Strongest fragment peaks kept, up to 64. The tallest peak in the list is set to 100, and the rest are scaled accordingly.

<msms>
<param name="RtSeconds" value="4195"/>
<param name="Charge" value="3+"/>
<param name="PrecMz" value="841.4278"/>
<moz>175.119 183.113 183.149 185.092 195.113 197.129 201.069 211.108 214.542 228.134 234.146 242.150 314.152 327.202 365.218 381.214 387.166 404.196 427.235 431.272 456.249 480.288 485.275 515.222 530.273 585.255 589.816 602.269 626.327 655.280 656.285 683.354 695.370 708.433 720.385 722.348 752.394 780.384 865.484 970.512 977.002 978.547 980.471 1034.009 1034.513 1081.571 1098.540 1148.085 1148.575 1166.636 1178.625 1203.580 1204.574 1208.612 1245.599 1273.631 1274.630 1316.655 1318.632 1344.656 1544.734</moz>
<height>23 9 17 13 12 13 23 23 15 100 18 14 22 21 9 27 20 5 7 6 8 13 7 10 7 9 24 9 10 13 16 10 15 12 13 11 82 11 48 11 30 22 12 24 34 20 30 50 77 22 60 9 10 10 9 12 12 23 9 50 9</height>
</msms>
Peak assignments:
234.146,y2
381.214,y3
480.288,y4
695.370,y6
752.394,y7
865.484,y8
1081.571,y10
1178.625,y11
589.816,y11^2+
977.002,y18^2+
1034.009,y19^2+
1098.540,y20^2+
1148.085,y21^2+
228.134,b2
327.202,b3
456.249,b4
1273.631,b11
1344.656,b12
1544.734,b14
1203.580,y22-17^2+
211.108,b2-17
1316.655,a12
201.069,internal-PC
314.152,internal-PCL
427.235,internal-PCLL
530.273,internal-PERF
1034.513,y19^2+ iso1
1274.630,b11 iso1
Potential peptides:
* VQVENPERFSSAPCLLGSQVFSK - 99%
Formula: C111H176N30O35S
Matched intensity: 63%
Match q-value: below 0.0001
Neutral mass: 2521.262 Da

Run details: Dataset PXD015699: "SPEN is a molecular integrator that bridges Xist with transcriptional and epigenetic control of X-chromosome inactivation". The specimen is from Mus musculus. Conditions of this sample: material: nuclear extract; extract: GFP-trap immunoprecipitate. Digestion of the proteins employed trypsin. Instrument: Q Exactive HF-X, HCD.